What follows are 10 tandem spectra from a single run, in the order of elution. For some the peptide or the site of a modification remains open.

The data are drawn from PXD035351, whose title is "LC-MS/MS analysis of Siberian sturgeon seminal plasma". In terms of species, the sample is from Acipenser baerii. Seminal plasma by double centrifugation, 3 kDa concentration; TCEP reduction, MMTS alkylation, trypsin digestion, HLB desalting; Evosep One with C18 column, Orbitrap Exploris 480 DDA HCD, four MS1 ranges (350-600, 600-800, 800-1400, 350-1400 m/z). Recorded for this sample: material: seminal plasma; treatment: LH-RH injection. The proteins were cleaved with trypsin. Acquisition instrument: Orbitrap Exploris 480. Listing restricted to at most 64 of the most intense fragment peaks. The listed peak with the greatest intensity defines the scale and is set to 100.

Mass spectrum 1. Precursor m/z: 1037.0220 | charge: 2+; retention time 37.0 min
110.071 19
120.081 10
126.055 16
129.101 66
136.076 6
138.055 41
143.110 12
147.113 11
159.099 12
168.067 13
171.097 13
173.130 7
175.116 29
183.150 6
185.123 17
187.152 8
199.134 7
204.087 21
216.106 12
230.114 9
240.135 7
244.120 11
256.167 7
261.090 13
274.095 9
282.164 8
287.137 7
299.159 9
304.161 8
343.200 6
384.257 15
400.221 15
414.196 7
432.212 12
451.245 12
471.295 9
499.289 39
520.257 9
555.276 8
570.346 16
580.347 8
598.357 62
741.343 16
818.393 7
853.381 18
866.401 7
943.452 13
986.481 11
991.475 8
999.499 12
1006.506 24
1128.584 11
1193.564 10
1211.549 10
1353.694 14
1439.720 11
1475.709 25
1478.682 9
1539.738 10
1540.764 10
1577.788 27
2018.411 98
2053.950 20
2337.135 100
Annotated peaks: 432.212 -> y4; 1475.709 -> y15; 343.200 -> b3 +VDK; 400.221 -> b4 +G; 499.289 -> b5 +V; 598.357 -> b6 +V; 1439.720 -> b15; 1540.764 -> b16 +T; 414.196 -> y4-H2O; 580.347 -> b6-H2O; 471.295 -> a5
Interpretation: VDKGVVPLAGTDGETTTQGLD, probability 85%
Intensity explained: 18%
From protein: Fructose-bisphosphate aldolase (Q76BD9)
Order not shown by the fragments: V1-K3, P7-T15, Q18-D21

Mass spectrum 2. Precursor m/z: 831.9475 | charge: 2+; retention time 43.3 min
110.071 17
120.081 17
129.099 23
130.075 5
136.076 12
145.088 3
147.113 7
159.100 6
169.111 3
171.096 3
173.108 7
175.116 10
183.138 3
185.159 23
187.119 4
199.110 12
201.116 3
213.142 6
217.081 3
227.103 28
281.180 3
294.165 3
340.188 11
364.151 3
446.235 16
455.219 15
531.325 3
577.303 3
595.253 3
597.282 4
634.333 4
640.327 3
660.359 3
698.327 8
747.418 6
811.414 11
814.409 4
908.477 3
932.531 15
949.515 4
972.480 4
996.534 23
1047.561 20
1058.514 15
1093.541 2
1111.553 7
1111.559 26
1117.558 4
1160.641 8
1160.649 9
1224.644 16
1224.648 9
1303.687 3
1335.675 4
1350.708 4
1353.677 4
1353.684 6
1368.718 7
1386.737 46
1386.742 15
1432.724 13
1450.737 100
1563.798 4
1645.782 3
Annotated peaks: 175.116 -> y1 +R; 597.282 -> y5; 698.327 -> y6 +T; 811.414 -> y7 +L; 996.534 -> y9 +GK; 1111.559 -> y10 +N(deam); 1224.644 -> y11 +L; 1353.684 -> y12 +E; 1450.737 -> y13 +P; 634.333 -> y6-CH4SO; 747.418 -> y7-CH4SO; 932.531 -> y9-CH4SO; 1047.561 -> y10-CH4SO; 1093.541 -> y10-H2O; 1160.641 -> y11-CH4SO; 1335.675 -> y12-H2O; 1386.742 -> y13-CH4SO; 1432.724 -> y13-H2O; 340.188 -> int IPE; 640.327 -> int PELN(deam)GK; 120.081 -> imm. F
Interpretation: VIPELN(deam)GKLTGM(ox)AFR, probability 99%
Intensity explained: 48%
Order not shown by the fragments: V1-I2, G7-K8, G11-F14

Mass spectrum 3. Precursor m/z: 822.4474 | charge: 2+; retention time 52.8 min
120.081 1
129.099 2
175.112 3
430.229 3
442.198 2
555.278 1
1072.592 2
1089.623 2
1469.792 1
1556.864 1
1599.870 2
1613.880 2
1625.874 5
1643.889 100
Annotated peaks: 1089.623 -> y10; 1556.864 -> y14; 442.198 -> b4; 555.278 -> b5 +I; 1469.792 -> b14; 1072.592 -> y10-NH3; 1643.889 -> precursor
Interpretation: SPQEIAMATVTALRR, probability 90%
Intensity explained: 86%
Order not shown by the fragments: P2-E4, A6-R14

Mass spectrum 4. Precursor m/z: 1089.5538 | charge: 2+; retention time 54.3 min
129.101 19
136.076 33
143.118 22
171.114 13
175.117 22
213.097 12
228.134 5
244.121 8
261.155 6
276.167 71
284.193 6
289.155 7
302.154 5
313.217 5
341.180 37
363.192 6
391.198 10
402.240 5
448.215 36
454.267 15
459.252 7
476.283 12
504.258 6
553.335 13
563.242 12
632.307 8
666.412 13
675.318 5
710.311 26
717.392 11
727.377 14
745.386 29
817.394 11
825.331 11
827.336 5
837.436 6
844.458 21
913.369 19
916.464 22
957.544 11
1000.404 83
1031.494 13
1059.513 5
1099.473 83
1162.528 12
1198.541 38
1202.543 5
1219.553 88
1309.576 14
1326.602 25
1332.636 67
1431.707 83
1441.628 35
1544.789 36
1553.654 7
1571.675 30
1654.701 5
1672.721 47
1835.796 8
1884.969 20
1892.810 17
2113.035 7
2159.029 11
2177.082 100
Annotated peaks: 175.117 -> y1 +R; 459.252 -> y3 +FH; 675.318 -> y5 +SE; 817.394 -> y7 +AA; 916.464 -> y8 +V; 1031.494 -> y9 +D; 1162.528 -> y10 +M; 1219.553 -> y11 +G; 1332.636 -> y12 +I; 1431.707 -> y13 +V; 1544.789 -> y14 +I; 1884.969 -> y17 +PDK; 632.307 -> b6; 745.386 -> b7 +I; 844.458 -> b8 +V; 957.544 -> b9 +I; 1202.543 -> y11-NH3; 727.377 -> b7-H2O; 717.392 -> a7; 302.154 -> int IGM; 341.180 -> int PDK; 454.267 -> int PDKI; 553.335 -> int PDKIV; 136.076 -> imm. Y
Interpretation: AGYPDKIVIGMDVAASEFHR selected as M+2, probability 99%
Intensity explained: 41%
Order not shown by the fragments: A1-Y3, P4-K6, S16-E17, F18-H19

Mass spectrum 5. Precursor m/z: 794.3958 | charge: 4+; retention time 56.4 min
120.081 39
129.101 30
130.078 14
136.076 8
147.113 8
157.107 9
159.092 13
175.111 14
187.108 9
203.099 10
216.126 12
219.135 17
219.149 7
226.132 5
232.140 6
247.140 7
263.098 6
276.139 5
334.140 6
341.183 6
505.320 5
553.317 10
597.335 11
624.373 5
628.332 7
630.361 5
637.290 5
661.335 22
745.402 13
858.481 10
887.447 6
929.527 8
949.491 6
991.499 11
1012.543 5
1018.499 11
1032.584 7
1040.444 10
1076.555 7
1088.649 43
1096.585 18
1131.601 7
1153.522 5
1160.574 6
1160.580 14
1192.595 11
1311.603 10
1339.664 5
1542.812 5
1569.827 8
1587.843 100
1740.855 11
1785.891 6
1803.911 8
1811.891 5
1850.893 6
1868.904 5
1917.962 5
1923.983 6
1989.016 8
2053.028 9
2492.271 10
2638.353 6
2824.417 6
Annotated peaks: 661.335 -> y5; 1160.580 -> y10; 1740.855 -> y15; 1868.904 -> y16 +Q; 991.499 -> y17^2 +I; 2053.028 -> y18 +A; 1076.555 -> y19^2 +V; 2492.271 -> y22 +PDK; 157.107 -> y1-H2O; 597.335 -> y5-CH4SO; 1096.585 -> y10-CH4SO; 1850.893 -> y16-H2O; 1989.016 -> y18-CH4SO; 1018.499 -> y18-NH3^2; 1131.601 -> y20-H2O^2; 175.111 -> a2; 334.140 -> int FDA; 341.183 -> int PDK; 624.373 -> int PDKVAI; 120.081 -> imm. F
Interpretation: TTFDAFPDKVAIQLNDTHPAM(ox)AIPELM(ox)R, probability 35%

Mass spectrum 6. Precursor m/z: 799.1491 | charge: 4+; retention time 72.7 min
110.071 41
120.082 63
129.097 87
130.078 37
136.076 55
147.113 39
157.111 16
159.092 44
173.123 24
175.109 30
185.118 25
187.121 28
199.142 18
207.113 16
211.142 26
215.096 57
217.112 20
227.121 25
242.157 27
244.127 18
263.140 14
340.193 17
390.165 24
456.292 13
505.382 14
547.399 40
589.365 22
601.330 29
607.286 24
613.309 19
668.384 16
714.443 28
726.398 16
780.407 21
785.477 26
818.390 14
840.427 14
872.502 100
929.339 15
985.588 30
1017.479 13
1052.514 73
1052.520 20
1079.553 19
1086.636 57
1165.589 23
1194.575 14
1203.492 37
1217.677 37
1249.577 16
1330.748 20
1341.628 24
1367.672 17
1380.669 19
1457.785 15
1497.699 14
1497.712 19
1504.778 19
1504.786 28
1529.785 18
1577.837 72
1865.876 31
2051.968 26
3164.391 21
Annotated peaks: 668.384 -> y5; 840.427 -> y7 +GD; 1052.514 -> y9 +PD; 1165.589 -> y10 +L; 1504.778 -> y13 +PEI; 1249.577 -> b11; 207.113 -> a2; 110.071 -> imm. H; 136.076 -> imm. Y
Interpretation: YASIC(mmts)QMHGIVPIVEPEILPDGDHDLKR selected as M+2, probability 60%

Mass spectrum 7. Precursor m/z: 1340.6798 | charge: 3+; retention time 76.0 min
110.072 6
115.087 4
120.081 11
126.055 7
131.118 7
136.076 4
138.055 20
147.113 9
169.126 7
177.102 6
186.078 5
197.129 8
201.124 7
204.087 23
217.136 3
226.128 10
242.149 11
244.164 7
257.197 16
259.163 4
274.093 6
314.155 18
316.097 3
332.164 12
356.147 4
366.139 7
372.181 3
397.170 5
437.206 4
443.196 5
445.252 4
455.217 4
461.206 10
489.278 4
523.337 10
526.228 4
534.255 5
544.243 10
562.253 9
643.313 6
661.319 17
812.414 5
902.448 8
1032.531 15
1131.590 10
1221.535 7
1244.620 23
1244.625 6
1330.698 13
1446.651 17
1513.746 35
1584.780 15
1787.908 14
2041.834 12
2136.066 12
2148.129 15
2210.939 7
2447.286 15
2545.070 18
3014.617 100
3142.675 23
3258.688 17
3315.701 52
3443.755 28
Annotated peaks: 489.278 -> y4; 1032.531 -> y9; 1244.620 -> y11 +PD; 1513.746 -> y14 +PAT; 1584.780 -> y15 +A; 2148.129 -> y21; 2447.286 -> y24 +SVL; 3014.617 -> y29; 3258.688 -> y31 +DE; 3315.701 -> y32 +G; 201.124 -> b2 +IS; 332.164 -> b3 +M; 445.252 -> b4 +L; 314.155 -> b3-H2O; 2136.066 -> b20-NH3; 1244.625 -> b24-NH3^2; 356.147 -> int EPE; 455.217 -> int PEEV; 461.206 -> int SMLE
Interpretation: ISMLEEGDEPEEVISVLGPKPAIAPATPDSEVVETVNR selected as M+2, probability 90%
Intensity explained: 46%
Order not shown by the fragments: I1-S2, D8-E9, P10-I14, S15-L17, G18-I23, P25-T27, P28-D29, S30-E34, T35-R38

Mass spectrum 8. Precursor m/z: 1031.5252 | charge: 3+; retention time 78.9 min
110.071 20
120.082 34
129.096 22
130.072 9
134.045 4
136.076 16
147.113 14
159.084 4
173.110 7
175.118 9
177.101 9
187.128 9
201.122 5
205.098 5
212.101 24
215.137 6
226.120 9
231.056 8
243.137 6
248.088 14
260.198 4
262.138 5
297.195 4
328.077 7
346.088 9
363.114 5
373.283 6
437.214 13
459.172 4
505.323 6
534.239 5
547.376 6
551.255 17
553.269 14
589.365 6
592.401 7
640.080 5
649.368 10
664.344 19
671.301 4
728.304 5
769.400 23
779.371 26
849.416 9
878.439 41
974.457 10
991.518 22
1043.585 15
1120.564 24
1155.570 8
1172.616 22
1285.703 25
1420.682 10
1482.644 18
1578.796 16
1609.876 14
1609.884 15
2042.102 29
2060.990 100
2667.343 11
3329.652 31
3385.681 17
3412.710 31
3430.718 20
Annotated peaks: 147.113 -> y1 +K; 260.198 -> y2 +L; 373.283 -> y3 +L; 1043.585 -> y9; 1172.616 -> y10 +E; 1285.703 -> y11 +L; 1609.876 -> y14 +PNI; 849.416 -> b8; 120.082 -> imm. F; 136.076 -> imm. Y
Interpretation: YGKDATNVGDKGGFAPNILENNEALELLK selected as M+2, probability 80%; else YGKDATN(deam)VGDKGGFAPNILENNEALELLK selected as M+1, probability 5%
A deamidated peptide is hard to tell from a heavier isotope of the unmodified one.
From protein: phosphopyruvate hydratase (A4ZDY5)

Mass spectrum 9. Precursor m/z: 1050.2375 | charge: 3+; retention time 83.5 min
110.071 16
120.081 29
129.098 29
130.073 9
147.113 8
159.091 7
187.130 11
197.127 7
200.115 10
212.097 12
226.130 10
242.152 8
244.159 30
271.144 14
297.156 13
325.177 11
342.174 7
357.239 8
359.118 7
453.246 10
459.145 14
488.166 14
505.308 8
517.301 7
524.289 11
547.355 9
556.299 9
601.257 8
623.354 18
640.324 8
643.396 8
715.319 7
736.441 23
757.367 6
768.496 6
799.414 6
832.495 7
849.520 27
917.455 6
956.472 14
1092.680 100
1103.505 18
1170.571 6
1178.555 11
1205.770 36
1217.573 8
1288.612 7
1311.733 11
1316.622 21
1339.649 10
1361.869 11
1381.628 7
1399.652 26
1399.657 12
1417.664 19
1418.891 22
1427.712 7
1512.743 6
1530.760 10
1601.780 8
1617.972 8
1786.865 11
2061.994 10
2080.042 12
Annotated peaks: 147.113 -> y1 +K; 768.496 -> y7; 1092.680 -> y10 +PNI; 1205.770 -> y11 +L; 1361.869 -> y13 +GV; 1418.891 -> y14 +G; 1617.972 -> y16 +AQ; 359.118 -> b3 +NDE; 488.166 -> b4 +E; 601.257 -> b5 +L; 956.472 -> b8 +NKL; 1103.505 -> b9 +M(ox); 1316.622 -> b12 +GGV; 1417.664 -> b13 +T; 1530.760 -> b14 +I; 1601.780 -> b15 +A; 1786.865 -> b17 +QG; 1399.652 -> b13-H2O; 1512.743 -> b14-H2O; 757.367 -> b14-NH3^2; 242.152 -> int IQ; 453.246 -> int PNIQ; 623.354 -> int PNIQAV
Interpretation: NDEELNKLM(ox)GGVTIAQGGVLPNIQAVLLPK selected as M+1, probability 98%
Intensity explained: 45%
Order not shown by the fragments: N1-E3, N6-L8, G10-V12, G18-V19, P21-I23, Q24-P29

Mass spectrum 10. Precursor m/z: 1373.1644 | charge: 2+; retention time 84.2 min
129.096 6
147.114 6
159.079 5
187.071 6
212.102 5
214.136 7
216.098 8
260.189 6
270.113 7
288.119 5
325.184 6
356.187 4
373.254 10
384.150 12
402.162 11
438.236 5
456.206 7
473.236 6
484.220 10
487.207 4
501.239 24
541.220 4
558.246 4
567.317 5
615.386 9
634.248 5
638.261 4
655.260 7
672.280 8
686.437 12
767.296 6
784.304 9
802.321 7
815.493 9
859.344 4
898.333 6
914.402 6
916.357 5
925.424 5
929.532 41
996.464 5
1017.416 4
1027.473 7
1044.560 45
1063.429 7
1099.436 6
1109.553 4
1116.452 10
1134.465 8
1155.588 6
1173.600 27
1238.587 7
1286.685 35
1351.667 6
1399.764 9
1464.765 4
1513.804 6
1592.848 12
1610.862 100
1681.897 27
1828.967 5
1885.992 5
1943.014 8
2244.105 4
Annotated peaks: 147.114 -> y1 +K; 686.437 -> y6; 815.493 -> y7 +E; 929.532 -> y8 +N; 1044.560 -> y9 +N(deam); 1173.600 -> y10 +E; 1286.685 -> y11 +L; 1399.764 -> y12 +I; 1513.804 -> y13 +N; 1610.862 -> y14 +P; 1681.897 -> y15 +A; 1828.967 -> y16 +F; 1885.992 -> y17 +G; 1943.014 -> y18 +G; 2244.105 -> y21 +GDE; 187.071 -> b2 +DA; 288.119 -> b3 +T; 402.162 -> b4 +N; 558.246 -> b6 +VG; 802.321 -> b8 +DE; 859.344 -> b9 +G; 916.357 -> b10 +G; 1063.429 -> b11 +F; 1134.465 -> b12 +A; 1155.588 -> y10-H2O; 1592.848 -> y14-H2O; 270.113 -> b3-H2O; 384.150 -> b4-H2O; 541.220 -> b6-NH3; 784.304 -> b8-H2O; 1116.452 -> b12-H2O; 159.079 -> a2; 212.102 -> int PN; 216.098 -> int TN; 567.317 -> int PNILE
Interpretation: DATNVGDEGGFAPNILEN(deam)NEALELLK selected as M+1, probability 90%
Intensity explained: 71%
From protein: phosphopyruvate hydratase (ENO3, A0AAD8CMU5)
Order not shown by the fragments: D1-A2, D7-E8, A21-L25